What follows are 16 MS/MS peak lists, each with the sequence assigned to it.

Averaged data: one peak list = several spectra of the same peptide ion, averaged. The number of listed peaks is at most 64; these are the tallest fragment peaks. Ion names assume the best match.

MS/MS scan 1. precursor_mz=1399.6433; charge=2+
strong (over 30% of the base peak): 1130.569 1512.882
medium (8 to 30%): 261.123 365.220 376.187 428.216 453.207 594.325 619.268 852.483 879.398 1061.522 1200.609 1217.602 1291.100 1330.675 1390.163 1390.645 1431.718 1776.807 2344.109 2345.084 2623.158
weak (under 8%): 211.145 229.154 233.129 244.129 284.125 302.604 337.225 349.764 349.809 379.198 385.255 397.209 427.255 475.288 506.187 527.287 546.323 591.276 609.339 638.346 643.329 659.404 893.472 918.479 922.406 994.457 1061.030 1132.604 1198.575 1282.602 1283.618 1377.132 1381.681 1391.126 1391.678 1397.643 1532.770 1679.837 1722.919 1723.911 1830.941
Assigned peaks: y4 475.29 | y5 546.32 | y6 659.40 | y9 918.48 | y11 1130.57 | y12 1217.60 | y13 1330.68 | y14 1431.72 | y15 1532.77 | precursor-H2O++ 1390.65 | precursor-NH3++ 1391.13
Putative peptide: TPAGC(+57.02)FMINNC(+57.02)TTLSPDSGDIANTLK (confidence 0.90)
Mods: carbamidomethylation on C5 and carbamidomethylation on C11 | Theoretical neutral mass: 2797.2721 Da | Stretches of unproven order: T1-C11, P16-D17, S18-D20, N23-K26

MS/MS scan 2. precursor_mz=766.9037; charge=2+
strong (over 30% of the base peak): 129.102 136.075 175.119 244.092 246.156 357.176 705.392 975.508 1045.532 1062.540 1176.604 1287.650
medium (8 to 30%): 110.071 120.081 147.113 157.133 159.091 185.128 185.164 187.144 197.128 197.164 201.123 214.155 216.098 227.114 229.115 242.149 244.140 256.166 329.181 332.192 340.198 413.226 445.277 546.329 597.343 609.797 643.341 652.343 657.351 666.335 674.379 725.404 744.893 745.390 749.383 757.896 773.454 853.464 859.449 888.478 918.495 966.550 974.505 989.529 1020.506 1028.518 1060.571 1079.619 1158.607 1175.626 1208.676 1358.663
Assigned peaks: y1 175.12 | y2 246.16 | y6 745.39 | y8 974.51 | y10 1176.60 | b2 244.14 | b8 859.45 | b9 1045.53 | b10 1158.61 | b11 1287.65 | b12 1358.66 | b2-NH3 227.11 | b3-NH3 340.20 | b9-NH3 1028.52 | precursor-H2O++ 757.90 | immonium W 159.09
Putative peptide: SRLMATQAWLEAR (confidence 0.99)
Mods: none | Theoretical neutral mass: 1531.7929 Da | Stretches of unproven order: S1-R2, M4-A5, T6-Q7

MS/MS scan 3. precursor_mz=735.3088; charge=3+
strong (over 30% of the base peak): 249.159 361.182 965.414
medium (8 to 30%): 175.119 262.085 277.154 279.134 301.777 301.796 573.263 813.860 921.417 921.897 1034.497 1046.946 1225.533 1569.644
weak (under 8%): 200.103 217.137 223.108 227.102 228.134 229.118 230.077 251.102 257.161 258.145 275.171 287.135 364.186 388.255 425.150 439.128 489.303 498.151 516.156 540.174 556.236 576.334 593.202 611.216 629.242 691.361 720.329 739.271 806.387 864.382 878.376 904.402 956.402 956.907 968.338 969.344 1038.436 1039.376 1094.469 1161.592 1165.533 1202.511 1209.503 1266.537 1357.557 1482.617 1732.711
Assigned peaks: y2 275.17 | y3 388.26 | y4 489.30 | y5 576.33 | y6 691.36 | y7 806.39 | y8 921.42 | y9 1034.50 | y10 1165.53 | b2 262.09 | b3 425.15 | b4 540.17 | b5 611.22 | b6 739.27 | b8 968.34 | b9 1039.38 | y2-H2O 257.16 | y2-NH3 258.15 | b5-H2O 593.20 | b8 iso1 969.34
Putative peptide: TC(+57.02)YDAQNDAMLDDDSTLQK (confidence 0.99)
Mods: carbamidomethylation on C2 | Theoretical neutral mass: 2202.9045 Da | Stretches of unproven order: T1-C2, N7-D8, Q18-K19

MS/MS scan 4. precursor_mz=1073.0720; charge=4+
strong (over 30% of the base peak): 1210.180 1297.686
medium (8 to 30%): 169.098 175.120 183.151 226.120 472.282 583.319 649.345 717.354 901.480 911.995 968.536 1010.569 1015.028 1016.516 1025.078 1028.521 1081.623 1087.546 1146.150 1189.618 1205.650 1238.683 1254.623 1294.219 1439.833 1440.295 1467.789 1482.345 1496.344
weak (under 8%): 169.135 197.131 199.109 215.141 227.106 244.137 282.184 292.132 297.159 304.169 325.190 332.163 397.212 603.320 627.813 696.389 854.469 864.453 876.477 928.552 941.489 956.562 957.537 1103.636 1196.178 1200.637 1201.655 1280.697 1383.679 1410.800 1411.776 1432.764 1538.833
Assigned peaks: y1 175.12 | y5 603.32 | y6 717.35 | y8 901.48 | y9 1016.52 | y10 1087.55 | y11 1200.64 | y12 1297.69 | y12++ 649.35 | y14 1467.79 | y15 1538.83 | b9 1010.57 | b11 1238.68 | b15++ 854.47 | b16++ 912.00 | b17++ 968.54 | b18++ 1025.08 | b19++ 1081.62 | b20++ 1146.15 | b25++ 1411.78 | b26++ 1440.30 | b21-H2O++ 1201.66 | internal PA 169.10 | internal TI-H2O 197.13 | internal PT 199.11 | internal TI 215.14 | internal Q(+0.98)P 227.11 | internal PIA 282.18 | internal YAG 292.13 | internal PAY 332.16 | internal PIAD 397.21
Putative peptide: SRPTIIINDLDAERIDILLEQ(+0.98)PAYAGLPIADALNAELDR (confidence 0.99)
Mods: deamidation on Q21 | Theoretical neutral mass: 4288.2591 Da | Stretches of unproven order: S1-D9, L10-D11, A12-I15, Q21-Y24, A32-L33, A35-D38

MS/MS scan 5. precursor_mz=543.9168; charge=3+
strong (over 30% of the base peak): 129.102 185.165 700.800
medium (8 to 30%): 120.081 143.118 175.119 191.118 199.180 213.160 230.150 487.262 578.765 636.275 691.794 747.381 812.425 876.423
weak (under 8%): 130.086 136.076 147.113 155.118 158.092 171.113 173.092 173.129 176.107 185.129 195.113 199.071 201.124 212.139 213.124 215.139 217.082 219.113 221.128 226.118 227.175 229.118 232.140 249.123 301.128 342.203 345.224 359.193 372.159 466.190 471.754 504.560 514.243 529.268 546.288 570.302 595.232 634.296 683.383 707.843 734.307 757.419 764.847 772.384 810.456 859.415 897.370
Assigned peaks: y1 175.12 | y3 466.19 | y4 595.23 | y7++ 514.24 | y8++ 578.77 | y9++ 636.28 | y10++ 700.80 | y11++ 764.85 | b2 230.15 | b3 359.19 | y1-NH3 158.09 | y5-NH3 734.31 | y6-NH3 897.37 | y10-H2O++ 691.79 | b2-H2O 212.14 | b2-NH3 213.12 | immonium Y 136.08
Putative peptide: TKEDELYREMC(+57.02)R (confidence 0.99)
Mods: carbamidomethylation on C11 | Theoretical neutral mass: 1628.7287 Da | Stretches of unproven order: L6-R8, M10-C11

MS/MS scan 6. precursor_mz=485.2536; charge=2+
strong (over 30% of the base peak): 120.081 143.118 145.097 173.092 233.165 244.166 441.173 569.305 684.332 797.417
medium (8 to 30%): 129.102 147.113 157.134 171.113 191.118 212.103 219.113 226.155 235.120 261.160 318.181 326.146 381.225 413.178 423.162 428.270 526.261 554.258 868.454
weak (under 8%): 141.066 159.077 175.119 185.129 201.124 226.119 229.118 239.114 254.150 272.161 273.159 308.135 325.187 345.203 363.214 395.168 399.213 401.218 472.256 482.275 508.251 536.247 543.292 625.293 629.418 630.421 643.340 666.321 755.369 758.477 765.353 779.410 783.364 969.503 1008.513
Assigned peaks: y1 147.11 | y2 244.17 | y3 381.23 | y4 482.28 | y5 569.31 | y6 684.33 | y7 797.42 | y7++ 399.21 | y8 868.45 | b2 173.09 | y1-H2O 129.10 | y2-H2O 226.16 | y3-H2O 363.21 | y6-H2O 666.32 | y7-H2O 779.41 | a2 145.10 | precursor 969.50 | internal STH-H2O 308.14 | internal STH 326.15 | internal DSTH 441.17
Putative peptide: TAIDSTHPK (confidence 0.99)
Mods: none | Theoretical neutral mass: 968.4927 Da | Stretches of unproven order: none

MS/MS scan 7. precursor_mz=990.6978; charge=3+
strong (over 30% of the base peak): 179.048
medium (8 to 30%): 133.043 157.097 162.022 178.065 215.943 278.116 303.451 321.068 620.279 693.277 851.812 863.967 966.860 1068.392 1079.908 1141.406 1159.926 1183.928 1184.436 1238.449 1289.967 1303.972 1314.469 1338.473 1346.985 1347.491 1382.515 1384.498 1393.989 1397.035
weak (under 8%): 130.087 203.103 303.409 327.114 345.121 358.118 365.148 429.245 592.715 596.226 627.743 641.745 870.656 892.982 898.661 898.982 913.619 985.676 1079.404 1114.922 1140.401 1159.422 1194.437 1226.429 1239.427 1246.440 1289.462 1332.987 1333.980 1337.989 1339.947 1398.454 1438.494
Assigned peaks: y1 179.05 | y2 278.12 | y3 365.15 | y21++ 1384.50 | b2 203.10 | b10++ 641.75 | b15++ 966.86 | b17++ 1079.40 | b18++ 1159.42 | b19++ 1239.43 | b21++ 1346.99 | b3-H2O 345.12 | b21-H2O++ 1337.99 | b21-NH3++ 1338.47 | immonium C(cam) 133.04 | b18++ iso1 1159.93 | b21++ iso1 1347.49
Putative peptide: TTC(+57.02)C(+57.02)RPSC(+57.02)C(+57.02)VSSC(+57.02)C(+57.02)RPQC(+57.02)C(+57.02)QSVC(+57.02) (confidence 0.90)
Mods: carbamidomethylation on C3, carbamidomethylation on C4, carbamidomethylation on C8, carbamidomethylation on C9, carbamidomethylation on C13, carbamidomethylation on C14, carbamidomethylation on C18, carbamidomethylation on C19 and carbamidomethylation on C23 | Theoretical neutral mass: 2969.0716 Da | Stretches of unproven order: C3-V10, S11-R15, P16-Q17

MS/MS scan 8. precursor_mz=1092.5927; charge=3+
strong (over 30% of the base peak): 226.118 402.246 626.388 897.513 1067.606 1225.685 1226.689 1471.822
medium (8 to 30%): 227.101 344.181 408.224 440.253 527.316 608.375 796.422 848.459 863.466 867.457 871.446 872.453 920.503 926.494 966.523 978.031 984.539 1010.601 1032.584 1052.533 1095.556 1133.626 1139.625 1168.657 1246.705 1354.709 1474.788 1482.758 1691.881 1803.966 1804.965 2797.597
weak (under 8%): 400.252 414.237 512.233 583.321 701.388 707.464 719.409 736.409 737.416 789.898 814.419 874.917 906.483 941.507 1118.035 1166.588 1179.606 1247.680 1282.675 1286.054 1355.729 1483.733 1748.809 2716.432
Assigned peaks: y6 719.41 | y7 848.46 | y9 1032.58 | y10 1133.63 | y11 1246.71 | y13 1471.82 | y13++ 736.41 | y24 2716.43 | b15++ 789.90 | b16 1691.88 | b17 1804.97 | internal PQLT 440.25
Putative peptide: SSQEAGIGIIHQELN(+0.98)LIPQLTIAENIFLGR (confidence 0.90)
Mods: deamidation on N15 | Theoretical neutral mass: 3274.7561 Da | Stretches of unproven order: S1-G6, I7-N15, P18-Q19, I22-A23, N25-R30

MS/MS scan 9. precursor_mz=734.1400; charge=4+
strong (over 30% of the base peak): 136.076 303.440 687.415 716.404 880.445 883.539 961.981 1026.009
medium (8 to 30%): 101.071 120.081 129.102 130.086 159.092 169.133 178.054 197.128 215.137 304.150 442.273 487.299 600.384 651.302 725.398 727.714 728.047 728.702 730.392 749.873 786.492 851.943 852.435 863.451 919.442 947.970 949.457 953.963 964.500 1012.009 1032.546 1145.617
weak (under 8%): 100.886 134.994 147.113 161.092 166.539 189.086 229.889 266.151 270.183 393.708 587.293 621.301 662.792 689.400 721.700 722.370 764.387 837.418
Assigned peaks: y4 487.30 | y5 600.38 | y6 687.42 | y7 786.49 | y8 883.54 | y8++ 442.27 | b2 189.09 | b7++ 393.71 | b12++ 730.39 | b14++ 851.94 | b15++ 880.45 | b15+++ 587.29 | b16++ 961.98 | b17++ 1026.01 | a2 161.09 | internal PV-CO 169.13 | internal PV 197.13 | immonium Q 101.07 | immonium F 120.08 | immonium Y 136.08 | immonium W 159.09 | b14++ iso1 852.44
Putative peptide: TSALREQFAWLRENGYQPVSIAQIR (confidence 0.90)
Mods: none | Theoretical neutral mass: 2932.5308 Da | Stretches of unproven order: T1-S2, A3-Q7, F8-R12, E13-N14, A22-R25

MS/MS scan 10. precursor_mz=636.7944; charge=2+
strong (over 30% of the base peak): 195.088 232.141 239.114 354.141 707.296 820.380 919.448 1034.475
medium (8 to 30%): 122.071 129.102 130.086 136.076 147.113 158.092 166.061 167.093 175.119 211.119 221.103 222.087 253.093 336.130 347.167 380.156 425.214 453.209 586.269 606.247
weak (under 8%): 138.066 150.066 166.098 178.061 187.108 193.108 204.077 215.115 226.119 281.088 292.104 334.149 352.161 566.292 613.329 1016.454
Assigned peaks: y1 175.12 | y2 232.14 | y3 347.17 | y6 606.25 | y7 707.30 | y8 820.38 | y9 919.45 | y10 1034.48 | y11++ 586.27 | b2 239.11 | b3 354.14 | b4 453.21 | b5 566.29 | y1-NH3 158.09 | y2-NH3 215.12 | b2-H2O 221.10 | b3-H2O 336.13 | a2 211.12 | a4 425.21 | internal HD 253.09 | internal HDV 352.16
Putative peptide: THDVLTGSDDGR (confidence 0.99)
Mods: none | Theoretical neutral mass: 1271.5742 Da | Stretches of unproven order: G7-D9

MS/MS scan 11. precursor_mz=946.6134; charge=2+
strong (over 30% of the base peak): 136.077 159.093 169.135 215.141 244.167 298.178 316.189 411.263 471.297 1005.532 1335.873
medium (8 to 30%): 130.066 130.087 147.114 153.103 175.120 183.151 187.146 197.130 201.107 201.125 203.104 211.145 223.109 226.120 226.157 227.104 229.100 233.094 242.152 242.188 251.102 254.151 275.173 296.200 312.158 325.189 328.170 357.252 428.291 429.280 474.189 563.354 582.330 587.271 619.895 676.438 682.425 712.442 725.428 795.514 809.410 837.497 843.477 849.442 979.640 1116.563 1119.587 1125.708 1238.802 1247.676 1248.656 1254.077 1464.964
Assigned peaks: y1 147.11 | y2 244.17 | y3 357.25 | y4 428.29 | y13 1335.87 | b2 215.14 | b3 316.19 | b4 429.28 | b11 1125.71 | b11++ 563.35 | b12++ 619.90 | b13++ 676.44 | b14 1464.96 | y1-NH3 130.09 | y2-H2O 226.16 | b2-H2O 197.13 | b3-H2O 298.18 | b4-H2O 411.26 | a2 187.15 | internal LP-CO 183.15 | internal SL 201.13 | internal LP 211.15 | internal LK 242.19
Putative peptide: TLTLKPTSLIGLLIALPK (confidence 0.99)
Mods: none | Theoretical neutral mass: 1891.2122 Da | Stretches of unproven order: T1-L2, P6-G11

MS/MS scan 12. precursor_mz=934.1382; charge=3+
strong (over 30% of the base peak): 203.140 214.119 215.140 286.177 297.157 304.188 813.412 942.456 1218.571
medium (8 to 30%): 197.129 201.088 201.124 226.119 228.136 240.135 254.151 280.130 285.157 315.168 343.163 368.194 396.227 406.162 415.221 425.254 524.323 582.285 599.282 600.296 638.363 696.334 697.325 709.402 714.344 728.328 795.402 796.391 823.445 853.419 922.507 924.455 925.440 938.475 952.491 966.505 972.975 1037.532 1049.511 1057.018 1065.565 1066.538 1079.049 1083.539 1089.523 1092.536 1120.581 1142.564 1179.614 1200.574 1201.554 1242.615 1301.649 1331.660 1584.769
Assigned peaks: y2 203.14 | y3 304.19 | b2 215.14 | b3 286.18 | b4 415.22 | b6 600.30 | b7 714.34 | b8 813.41 | b9 942.46 | b10 1089.52 | b11 1218.57 | b12 1331.66 | b18++ 972.98 | b20++ 1057.02 | b21++ 1092.54 | b2-H2O 197.13 | b6-H2O 582.29 | b7-H2O 696.33 | b7-NH3 697.33 | b8-H2O 795.40 | b8-NH3 796.39 | b9-H2O 924.46 | b21-H2O++ 1083.54 | internal AE 201.09 | internal VT 201.12 | internal NV 214.12 | internal GPA 226.12 | internal PAA 240.14 | internal GPAA 297.16 | internal NVE 343.16 | internal EFE 406.16
Putative peptide: TLAEGQNVEFEIQDGQKGPAAVN(+0.98)VTAI (confidence 0.99)
Mods: deamidation on N23 | Theoretical neutral mass: 2799.3927 Da | Stretches of unproven order: T1-L2, G5-Q6, Q13-G18, P19-A20, V22-V24, A26-I27

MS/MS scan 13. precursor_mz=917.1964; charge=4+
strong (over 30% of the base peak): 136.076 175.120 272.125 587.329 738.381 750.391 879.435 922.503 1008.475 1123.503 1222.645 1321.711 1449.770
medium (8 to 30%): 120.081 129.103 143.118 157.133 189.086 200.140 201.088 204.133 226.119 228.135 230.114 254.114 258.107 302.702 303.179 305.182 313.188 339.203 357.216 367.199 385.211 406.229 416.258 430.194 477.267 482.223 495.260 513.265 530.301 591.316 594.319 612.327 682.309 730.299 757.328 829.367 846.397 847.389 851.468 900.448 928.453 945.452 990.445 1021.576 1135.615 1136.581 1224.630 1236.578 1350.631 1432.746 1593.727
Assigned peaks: y1 175.12 | y2 303.18 | y3 416.26 | y4 530.30 | y5 587.33 | y6 750.39 | y7 879.44 | y8 1008.48 | y9 1123.50 | y10 1236.58 | y11 1350.63 | y14 1593.73 | b2 189.09 | b9 846.40 | b10 945.45 | y8-H2O 990.45 | b3-H2O 258.11 | b5-H2O 430.19 | b8-NH3 730.30 | b9-NH3 829.37 | b10-NH3 928.45 | internal NVV 313.19 | internal ISGV 357.22 | immonium Y 136.08 | b9 iso1 847.39
Putative peptide: TSSATQGNVVTQLSNQQQSISGVNLDEEYGNLQR (confidence 0.90)
Mods: none | Theoretical neutral mass: 3664.7565 Da | Stretches of unproven order: T1-S2, S3-V9, T11-I20, S21-V23

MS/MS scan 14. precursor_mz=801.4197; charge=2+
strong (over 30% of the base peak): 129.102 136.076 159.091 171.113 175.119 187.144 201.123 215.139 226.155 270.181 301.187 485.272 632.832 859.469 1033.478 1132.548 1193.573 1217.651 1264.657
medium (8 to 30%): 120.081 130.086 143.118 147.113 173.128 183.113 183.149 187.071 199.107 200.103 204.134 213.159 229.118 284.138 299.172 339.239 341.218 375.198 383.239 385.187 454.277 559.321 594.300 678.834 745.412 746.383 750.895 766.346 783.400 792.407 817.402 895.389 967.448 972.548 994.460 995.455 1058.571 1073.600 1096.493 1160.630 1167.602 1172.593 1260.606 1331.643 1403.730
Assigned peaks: y1 147.11 | y3 383.24 | y4 454.28 | y6 746.38 | y7 859.47 | y8 972.55 | y9 1073.60 | y10 1160.63 | y11 1217.65 | y12 1403.73 | y13++ 750.90 | b2 199.11 | b3 385.19 | b12++ 678.83 | y1-H2O 129.10 | y1-NH3 130.09 | a2 171.11 | precursor-H2O++ 792.41 | immonium Y 136.08 | immonium W 159.09
Putative peptide: TPWGSTIIYEAHVK (confidence 0.99)
Mods: none | Theoretical neutral mass: 1600.8249 Da | Stretches of unproven order: Y9-E10

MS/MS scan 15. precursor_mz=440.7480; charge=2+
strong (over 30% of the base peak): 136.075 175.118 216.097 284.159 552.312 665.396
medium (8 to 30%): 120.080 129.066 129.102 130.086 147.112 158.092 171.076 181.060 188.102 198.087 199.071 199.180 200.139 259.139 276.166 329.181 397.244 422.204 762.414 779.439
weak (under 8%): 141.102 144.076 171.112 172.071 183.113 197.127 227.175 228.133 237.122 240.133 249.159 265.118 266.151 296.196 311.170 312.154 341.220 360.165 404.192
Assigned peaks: y1 175.12 | y2 276.17 | y4 552.31 | y5 665.40 | y6 779.44 | b2 216.10 | b3 329.18 | y1-NH3 158.09 | y2-NH3 259.14 | y3-NH3 422.20 | y6-NH3 762.41 | b2-H2O 198.09 | b2-NH3 199.07 | b3-H2O 311.17 | b3-NH3 312.15 | a2 188.10 | internal LL-CO 199.18 | internal NL-CO 200.14 | internal LL 227.18 | internal NL 228.13 | internal YT-CO 237.12 | internal YT 265.12 | internal NLL 341.22 | immonium Y 136.08
Putative peptide: TNLLYTR (confidence 0.99)
Mods: none | Theoretical neutral mass: 879.4814 Da | Stretches of unproven order: L4-Y5

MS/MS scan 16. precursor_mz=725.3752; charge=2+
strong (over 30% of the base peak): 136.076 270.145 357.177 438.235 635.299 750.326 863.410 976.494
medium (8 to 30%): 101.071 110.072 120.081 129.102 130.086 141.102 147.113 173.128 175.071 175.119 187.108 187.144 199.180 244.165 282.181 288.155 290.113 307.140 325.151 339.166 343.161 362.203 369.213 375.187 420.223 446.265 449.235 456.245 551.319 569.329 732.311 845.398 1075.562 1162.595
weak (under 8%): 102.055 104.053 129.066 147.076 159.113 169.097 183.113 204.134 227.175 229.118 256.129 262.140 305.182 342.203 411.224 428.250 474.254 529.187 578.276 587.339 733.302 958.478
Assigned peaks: y1 147.11 | y2 204.13 | y3 305.18 | y4 362.20 | y5 449.24 | y6 578.28 | y7 635.30 | y8 750.33 | y9 863.41 | y10 976.49 | y11 1075.56 | y12 1162.60 | b2 175.07 | b3 288.16 | b4 375.19 | b5 474.25 | b6 587.34 | y1-H2O 129.10 | y1-NH3 130.09 | y2-NH3 187.11 | y8-H2O 732.31 | y8-NH3 733.30 | y9-H2O 845.40 | y10-H2O 958.48 | b3-H2O 270.15 | b4-H2O 357.18 | b5-H2O 456.25 | b6-H2O 569.33 | a2 147.08 | a5 446.27 | internal LI-CO 199.18 | internal LI 227.18 | internal IN(+0.98) 229.12 | internal LIN(+0.98) 342.20 | immonium E 102.06
Putative peptide: SSISVLIN(+0.98)GESGTGK (confidence 0.99)
Mods: deamidation on N8 | Theoretical neutral mass: 1448.7359 Da | Stretches of unproven order: none

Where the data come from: In terms of species, the sample is from Escherichia coli. Which fragmentation method? HCD.